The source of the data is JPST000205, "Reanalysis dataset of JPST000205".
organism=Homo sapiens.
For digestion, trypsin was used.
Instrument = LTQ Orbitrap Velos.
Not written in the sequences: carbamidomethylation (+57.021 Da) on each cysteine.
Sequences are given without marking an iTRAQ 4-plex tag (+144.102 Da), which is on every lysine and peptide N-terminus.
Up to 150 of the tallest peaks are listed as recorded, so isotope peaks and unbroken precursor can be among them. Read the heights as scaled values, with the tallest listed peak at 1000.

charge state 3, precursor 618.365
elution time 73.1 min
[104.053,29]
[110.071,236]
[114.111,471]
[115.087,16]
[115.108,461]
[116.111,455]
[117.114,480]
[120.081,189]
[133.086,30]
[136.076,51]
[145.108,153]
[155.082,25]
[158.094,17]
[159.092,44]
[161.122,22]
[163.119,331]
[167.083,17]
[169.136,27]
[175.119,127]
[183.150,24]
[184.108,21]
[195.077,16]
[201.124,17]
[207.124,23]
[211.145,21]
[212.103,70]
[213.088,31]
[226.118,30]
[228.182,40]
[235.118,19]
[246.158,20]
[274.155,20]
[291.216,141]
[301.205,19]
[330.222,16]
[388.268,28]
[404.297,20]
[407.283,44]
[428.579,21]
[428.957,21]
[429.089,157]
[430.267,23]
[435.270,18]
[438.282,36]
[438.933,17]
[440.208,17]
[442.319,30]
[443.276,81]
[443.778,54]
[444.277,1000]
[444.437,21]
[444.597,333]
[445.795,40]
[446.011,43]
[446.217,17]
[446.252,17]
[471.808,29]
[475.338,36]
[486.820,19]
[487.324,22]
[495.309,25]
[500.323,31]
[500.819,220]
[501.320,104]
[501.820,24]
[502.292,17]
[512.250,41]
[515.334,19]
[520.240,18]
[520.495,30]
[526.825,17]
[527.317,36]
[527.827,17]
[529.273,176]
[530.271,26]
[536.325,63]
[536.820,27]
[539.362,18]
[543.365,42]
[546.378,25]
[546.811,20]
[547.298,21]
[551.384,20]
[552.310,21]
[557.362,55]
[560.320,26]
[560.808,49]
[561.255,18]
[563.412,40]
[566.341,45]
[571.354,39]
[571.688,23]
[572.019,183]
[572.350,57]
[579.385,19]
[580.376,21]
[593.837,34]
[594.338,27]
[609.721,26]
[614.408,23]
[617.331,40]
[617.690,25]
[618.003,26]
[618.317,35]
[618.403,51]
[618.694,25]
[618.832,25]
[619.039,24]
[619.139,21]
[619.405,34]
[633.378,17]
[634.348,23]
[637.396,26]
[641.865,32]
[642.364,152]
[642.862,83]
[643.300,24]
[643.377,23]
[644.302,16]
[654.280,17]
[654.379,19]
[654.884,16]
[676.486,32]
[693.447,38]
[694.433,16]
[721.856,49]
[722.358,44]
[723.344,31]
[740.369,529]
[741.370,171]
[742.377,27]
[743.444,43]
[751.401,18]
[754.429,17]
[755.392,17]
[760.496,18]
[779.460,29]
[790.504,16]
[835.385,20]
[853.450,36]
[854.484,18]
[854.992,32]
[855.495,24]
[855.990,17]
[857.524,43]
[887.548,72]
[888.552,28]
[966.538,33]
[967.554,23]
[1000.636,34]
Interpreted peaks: tag reporter at 114.111 | tag reporter at 115.108 | tag reporter at 116.111 | tag reporter at 117.114 | tag ion at 145.108 | y1-17 at 158.094 | y1 at 175.119 | a1 at 246.158 | b1 at 274.155 | b3(2+) at 330.222 | b5-18(2+) at 435.270 | b5(2+) at 444.277 | b6(2+) at 500.819 | int KID at 501.320 | y4-17 at 512.250 | y12(3+) at 527.317 | y4 at 529.273 | b7(2+) at 557.362 | y6-17 at 723.344 | y6 at 740.369 | y6 13C at 741.370 | y6 13C2 at 742.377 | y7 at 853.450 | b5 at 887.548 | b5 13C at 888.552 | y8 at 966.538 | b6 at 1000.636
Putative peptide: ELKIDIIPNPQER
Confidence in the match: very likely
Competing matches: none close
PTMs: only the fixed ones
Molecular formula: C77[13C]6H141N21[15N]2O24
Calculated mass: 1852.0662 Da
Bond coverage: 7 of 12
Precursor neutral mass: 1852.073 Da
Stretches of unproven order: L2-K3, I4-D5, P8-N9, P10-E12